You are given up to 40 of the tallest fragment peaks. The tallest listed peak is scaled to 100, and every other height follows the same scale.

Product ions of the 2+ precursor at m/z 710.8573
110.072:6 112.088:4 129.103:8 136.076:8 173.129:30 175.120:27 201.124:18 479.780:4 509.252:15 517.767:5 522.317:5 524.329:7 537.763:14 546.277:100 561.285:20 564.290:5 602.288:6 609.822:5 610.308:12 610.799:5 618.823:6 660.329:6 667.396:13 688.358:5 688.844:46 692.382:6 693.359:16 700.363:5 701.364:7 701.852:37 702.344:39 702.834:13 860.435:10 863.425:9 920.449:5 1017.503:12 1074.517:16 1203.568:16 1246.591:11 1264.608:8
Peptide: TVEGPGYRPAMSR, near certain
Mods: none | Calculated mass: 1419.6929 Da | Bonds covered: 6 of 12 | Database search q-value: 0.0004 | Source protein: Methyltransferase, putative (DVU_1531, Q72BV3) | Residues: 15-27 | Organism: Nitratidesulfovibrio vulgaris | Neutral mass: 1419.700 Da | Order not shown by the fragments: P5-R8, P9-S12
Peak assignments:
110.072 6 n/a
112.088 4 imm R-NH3
129.103 8 n/a
136.076 8 imm Y
173.129 30 a2
175.120 27 y1
201.124 18 b2
479.780 4 n/a
509.252 15 y9-NH3^2
517.767 5 y9^2
522.317 5 n/a
524.329 7 n/a
537.763 14 y10-NH3^2
546.277 100 y10^2
561.285 20 y5
564.290 5 n/a
602.288 6 y11-NH3^2
609.822 5 n/a
610.308 12 n/a
610.799 5 y11^2
618.823 6 n/a
660.329 6 y12^2
667.396 13 n/a
688.358 5 n/a
688.844 46 n/a
692.382 6 n/a
693.359 16 n/a
700.363 5 y6-NH3
701.364 7 n/a
701.852 37 precursor-H2O^2
702.344 39 precursor-NH3^2
702.834 13 n/a
860.435 10 b8
863.425 9 y7-NH3
920.449 5 y8-NH3
1017.503 12 y9-NH3
1074.517 16 y10-NH3
1203.568 16 y11-NH3
1246.591 11 b12
1264.608 8 n/a

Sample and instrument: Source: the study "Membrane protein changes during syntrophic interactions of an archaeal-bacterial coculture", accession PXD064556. The study covers Nitratidesulfovibrio vulgaris str. Hildenborough and Methanococcus maripaludis S2. Recorded for this sample: material: whole cells; medium: CCMA medium, anaerobic, 37 °C; time: stationary phase. Protease for the digest: trypsin. Note that the data were acquired on Orbitrap Exploris 480 with HCD fragmentation.